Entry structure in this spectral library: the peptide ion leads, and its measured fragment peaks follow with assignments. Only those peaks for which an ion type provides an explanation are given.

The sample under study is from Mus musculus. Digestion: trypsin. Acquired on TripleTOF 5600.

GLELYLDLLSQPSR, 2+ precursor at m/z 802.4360
300.154 (508) b3
359.207 (1000) y3
487.255 (500) y4
574.296 (675) y5
800.448 (847) y7
1028.573 (884) y9
1191.651 (1000) y10
1304.726 (508) y11
Confidence in the match: 99%

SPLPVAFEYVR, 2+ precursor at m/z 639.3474
185.093 (61) b2
298.174 (101) b3
490.772 (120) y8^2
713.348 (60) y5
784.390 (361) y6
883.484 (61) y7
980.516 (1000) y8
1093.604 (121) y9
Confidence in the match: 99%